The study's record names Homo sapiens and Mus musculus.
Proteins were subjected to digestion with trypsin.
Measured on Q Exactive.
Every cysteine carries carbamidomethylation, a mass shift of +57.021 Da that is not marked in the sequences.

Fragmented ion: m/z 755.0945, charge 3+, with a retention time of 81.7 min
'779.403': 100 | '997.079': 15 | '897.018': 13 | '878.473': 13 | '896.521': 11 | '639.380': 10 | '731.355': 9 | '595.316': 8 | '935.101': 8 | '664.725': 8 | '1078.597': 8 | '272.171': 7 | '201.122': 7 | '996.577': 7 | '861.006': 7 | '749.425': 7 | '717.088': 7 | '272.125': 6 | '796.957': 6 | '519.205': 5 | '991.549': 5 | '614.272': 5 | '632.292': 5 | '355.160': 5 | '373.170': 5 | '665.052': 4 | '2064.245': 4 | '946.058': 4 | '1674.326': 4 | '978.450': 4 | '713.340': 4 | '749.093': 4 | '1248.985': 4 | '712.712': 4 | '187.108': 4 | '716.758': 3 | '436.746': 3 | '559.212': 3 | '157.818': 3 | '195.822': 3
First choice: DGVTVAVISGEALGIKSKVYTR
Probability correct: 0.60
Precursor neutral mass: 2262.262 Da
Peak annotations:
'779.403': 100 ? | '997.079': 15 y19++ isotope | '897.018': 13 y17++ isotope | '878.473': 13 ? | '896.521': 11 y17++ | '639.380': 10 ? | '731.355': 9 ? | '595.316': 8 ? | '935.101': 8 ? | '664.725': 8 y19+++ | '1078.597': 8 ? | '272.171': 7 ? | '201.122': 7 ? | '996.577': 7 y19++ | '861.006': 7 y16++ | '749.425': 7 precursor-NH3+++ | '717.088': 7 y21+++ isotope | '272.125': 6 b3 | '796.957': 6 ? | '519.205': 5 ? | '991.549': 5 ? | '614.272': 5 ? | '632.292': 5 ? | '355.160': 5 b4-H2O | '373.170': 5 b4 | '665.052': 4 ? | '2064.245': 4 ? | '946.058': 4 y18++ | '1674.326': 4 ? | '978.450': 4 ? | '713.340': 4 ? | '749.093': 4 precursor-H2O+++ | '1248.985': 4 ? | '712.712': 4 ? | '187.108': 4 ? | '716.758': 3 y21+++ | '436.746': 3 ? | '559.212': 3 ? | '157.818': 3 ? | '195.822': 3 ?